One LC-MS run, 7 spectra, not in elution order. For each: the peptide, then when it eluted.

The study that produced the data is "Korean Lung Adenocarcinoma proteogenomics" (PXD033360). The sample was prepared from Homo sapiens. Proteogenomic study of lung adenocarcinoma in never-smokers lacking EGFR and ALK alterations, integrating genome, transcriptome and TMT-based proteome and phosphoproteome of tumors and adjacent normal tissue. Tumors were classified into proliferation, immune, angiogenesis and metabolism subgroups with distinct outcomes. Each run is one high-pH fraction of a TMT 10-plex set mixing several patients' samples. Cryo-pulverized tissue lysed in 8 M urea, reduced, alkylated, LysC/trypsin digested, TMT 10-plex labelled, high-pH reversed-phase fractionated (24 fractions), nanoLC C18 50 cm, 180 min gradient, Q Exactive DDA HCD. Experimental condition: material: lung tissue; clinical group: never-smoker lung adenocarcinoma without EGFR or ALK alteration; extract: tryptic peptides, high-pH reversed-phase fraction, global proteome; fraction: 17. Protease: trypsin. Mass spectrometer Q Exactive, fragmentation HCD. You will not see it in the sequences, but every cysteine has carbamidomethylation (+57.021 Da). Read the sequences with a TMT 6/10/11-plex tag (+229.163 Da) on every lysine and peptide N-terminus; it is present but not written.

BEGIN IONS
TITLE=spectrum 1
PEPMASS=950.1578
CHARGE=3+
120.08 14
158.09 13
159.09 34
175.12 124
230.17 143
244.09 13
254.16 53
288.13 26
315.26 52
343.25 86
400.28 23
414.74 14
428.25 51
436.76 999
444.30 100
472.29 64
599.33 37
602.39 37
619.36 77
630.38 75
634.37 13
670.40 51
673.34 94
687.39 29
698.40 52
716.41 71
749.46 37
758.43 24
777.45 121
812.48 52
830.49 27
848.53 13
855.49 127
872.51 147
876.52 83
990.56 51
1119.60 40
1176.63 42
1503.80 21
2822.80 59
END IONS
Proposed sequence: LTWFVNEGLVDGWDDPRFPTVR - 99%
Interpreted peaks: 120.08: immonium F | 158.09: y1-NH3 | 159.09: immonium W | 175.12: y1 | 230.17: intact tag | 244.09: int(NE) | 254.16: int(PR) | 288.13: int(TW) | 315.26: a1 | 343.25: b1 | 428.25: y7-NH3^2 | 436.76: y7^2 | 444.30: b2 | 472.29: y4 | 599.33: int(PRFPT) | 602.39: a3 | 619.36: y5 | 630.38: b3 | 673.34: y11^2 | 698.40: int(PRFPTV) | 749.46: a4 | 758.43: y6-NH3 | 777.45: b4 | 848.53: a5 | 855.49: y7-NH3 | 872.51: y7 | 876.52: b5 | 990.56: b6 | 1119.60: b7 | 1176.63: b8 | 1503.80: b11
RT (min): 177.0

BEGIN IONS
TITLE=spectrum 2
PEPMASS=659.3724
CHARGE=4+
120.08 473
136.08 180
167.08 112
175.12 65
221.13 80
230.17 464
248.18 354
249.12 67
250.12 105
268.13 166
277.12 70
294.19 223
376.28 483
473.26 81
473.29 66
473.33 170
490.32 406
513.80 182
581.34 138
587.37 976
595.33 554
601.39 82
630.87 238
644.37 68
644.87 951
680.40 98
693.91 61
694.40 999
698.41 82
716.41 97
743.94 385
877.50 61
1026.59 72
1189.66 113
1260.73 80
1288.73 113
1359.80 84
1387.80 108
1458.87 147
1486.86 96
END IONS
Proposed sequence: FRLPPGEYVVVPSTFEPNK - 99%
Interpreted peaks: 120.08: immonium F | 136.08: immonium Y | 221.13: int(TF-CO) | 230.17: intact tag | 249.12: int(TF) | 277.12: int(FE) | 294.19: y3^2 | 376.28: y1 | 473.29: y2-NH3 | 490.32: y2 | 513.80: b7^2 | 587.37: y3 | 595.33: b8^2 | 644.87: b9^2 | 694.40: b10^2 | 698.41: y4-H2O | 716.41: y4 | 743.94: b11^2 | 877.50: b14-H2O^2 | 1026.59: b7 | 1189.66: b8 | 1260.73: a9 | 1288.73: b9 | 1359.80: a10 | 1387.80: b10 | 1458.87: a11 | 1486.86: b11
RT (min): 161.4

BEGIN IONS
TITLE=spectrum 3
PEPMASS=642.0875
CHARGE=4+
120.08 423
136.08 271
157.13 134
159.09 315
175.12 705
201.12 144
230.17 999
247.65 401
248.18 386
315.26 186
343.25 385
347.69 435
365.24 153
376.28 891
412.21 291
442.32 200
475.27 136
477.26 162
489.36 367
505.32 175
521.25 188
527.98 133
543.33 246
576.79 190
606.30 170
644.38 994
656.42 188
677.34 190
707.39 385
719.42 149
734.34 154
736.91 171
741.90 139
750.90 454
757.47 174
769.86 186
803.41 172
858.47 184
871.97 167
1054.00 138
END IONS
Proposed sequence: LVSDINRAWESLEEAEYRR - 99%
Interpreted peaks: 136.08: immonium Y | 159.09: immonium W | 175.12: y1 | 201.12: int(SL) | 230.17: intact tag | 247.65: y3^2 | 315.26: a1 | 343.25: b1 | 347.69: y5^2 | 412.21: y6^2 | 442.32: b2 | 477.26: y3-NH3 | 576.79: y9^2 | 606.30: y4-NH3 | 644.38: b4 | 677.34: y5-NH3 | 707.39: b10^2 | 734.34: y11^2 | 741.90: b11-H2O^2 | 750.90: b11^2 | 757.47: b5 | 769.86: y12^2 | 871.97: b13^2 | 1054.00: y17-NH3^2
RT (min): 168.8

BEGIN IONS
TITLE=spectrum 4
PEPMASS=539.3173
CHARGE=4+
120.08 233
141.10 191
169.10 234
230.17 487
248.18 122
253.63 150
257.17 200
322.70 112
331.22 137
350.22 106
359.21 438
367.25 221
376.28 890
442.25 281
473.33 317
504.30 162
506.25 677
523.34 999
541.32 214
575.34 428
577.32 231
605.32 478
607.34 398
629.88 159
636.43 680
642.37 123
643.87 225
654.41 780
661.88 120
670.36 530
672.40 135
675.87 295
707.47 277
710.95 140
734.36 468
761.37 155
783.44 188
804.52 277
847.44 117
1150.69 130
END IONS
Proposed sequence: EM[Oxidation]VELPLRHPALFK - 99%
Interpreted peaks: 120.08: immonium F | 141.10: int(PA-CO) | 169.10: int(PA) | 230.17: intact tag | 331.22: a1 | 359.21: b1 | 367.25: int(PLR) | 376.28: y1 | 442.25: b2-CH4SO | 504.30: int(PLRH) | 506.25: b2 | 523.34: y2 | 541.32: b3-CH4SO | 577.32: a3 | 605.32: b3 | 607.34: b8^2 | 636.43: y3 | 654.41: y9^2 | 670.36: b4-CH4SO | 672.40: int(PLRHPA) | 675.87: b9^2 | 707.47: y4 | 710.95: y10^2 | 734.36: b4 | 783.44: b5-CH4SO | 804.52: y5 | 847.44: b5
RT (min): 140.6

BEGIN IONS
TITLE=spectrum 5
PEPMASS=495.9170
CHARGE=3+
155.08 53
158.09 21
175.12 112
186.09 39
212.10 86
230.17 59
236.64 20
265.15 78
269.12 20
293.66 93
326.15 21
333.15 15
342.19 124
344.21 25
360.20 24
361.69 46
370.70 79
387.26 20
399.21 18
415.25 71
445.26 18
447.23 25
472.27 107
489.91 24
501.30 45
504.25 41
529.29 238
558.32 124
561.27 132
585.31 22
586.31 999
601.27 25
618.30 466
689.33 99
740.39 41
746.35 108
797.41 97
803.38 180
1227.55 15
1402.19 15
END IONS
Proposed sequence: GGAGGGPGGAGGGSGQR - 99%
Interpreted peaks: 155.08: int(GP) | 158.09: y1-NH3 | 175.12: y1 | 186.09: int(GQ) | 212.10: int(GGP) | 230.17: intact tag | 269.12: int(GGGP) | 342.19: y3-H2O | 344.21: b2 | 360.20: y3 | 387.26: a3 | 415.25: b3 | 447.23: y4 | 472.27: b4 | 489.91: precursor-H2O^3 | 501.30: a5 | 504.25: y5 | 529.29: b5 | 558.32: a6 | 561.27: y6 | 586.31: b6 | 601.27: y7-NH3 | 618.30: y7 | 689.33: y8 | 740.39: b8 | 746.35: y9 | 797.41: b9 | 803.38: y10
RT (min): 64.3

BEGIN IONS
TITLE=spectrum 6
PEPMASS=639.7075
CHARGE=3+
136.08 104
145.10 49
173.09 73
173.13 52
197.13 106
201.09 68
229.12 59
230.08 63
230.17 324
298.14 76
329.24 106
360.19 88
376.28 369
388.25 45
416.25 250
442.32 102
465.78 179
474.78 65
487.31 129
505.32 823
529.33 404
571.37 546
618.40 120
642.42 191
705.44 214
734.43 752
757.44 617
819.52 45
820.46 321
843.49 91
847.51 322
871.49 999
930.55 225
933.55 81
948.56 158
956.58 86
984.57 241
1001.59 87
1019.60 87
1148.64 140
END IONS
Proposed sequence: WIIDNIIDSIEK - 99%
Interpreted peaks: 229.12: int(ID) | 230.08: int(DN) | 230.17: intact tag | 376.28: y1 | 388.25: a1 | 416.25: b1 | 487.31: y2-H2O | 505.32: y2 | 529.33: b2 | 618.40: y3 | 642.42: b3 | 705.44: y4 | 757.44: b4 | 820.46: y5 | 843.49: a5 | 871.49: b5 | 933.55: y6 | 956.58: a6 | 984.57: b6
RT (min): 181.1

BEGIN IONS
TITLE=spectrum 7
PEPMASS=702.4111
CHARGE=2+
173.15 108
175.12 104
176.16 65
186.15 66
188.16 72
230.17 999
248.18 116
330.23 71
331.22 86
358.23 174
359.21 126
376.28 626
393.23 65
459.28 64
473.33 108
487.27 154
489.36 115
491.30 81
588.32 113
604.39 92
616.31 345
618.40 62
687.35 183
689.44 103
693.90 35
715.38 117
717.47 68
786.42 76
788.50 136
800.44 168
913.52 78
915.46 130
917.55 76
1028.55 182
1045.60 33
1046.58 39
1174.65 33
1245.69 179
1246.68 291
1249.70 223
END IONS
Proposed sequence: EQEVAELK - 99%
Interpreted peaks: 230.17: intact tag | 331.22: a1 | 359.21: b1 | 376.28: y1 | 459.28: y6^2 | 487.27: b2 | 489.36: y2 | 588.32: a3 | 616.31: b3 | 618.40: y3 | 689.44: y4 | 693.90: precursor-NH3^2 | 715.38: b4 | 786.42: b5 | 788.50: y5 | 915.46: b6 | 917.55: y6 | 1028.55: b7 | 1045.60: y7
RT (min): 122.0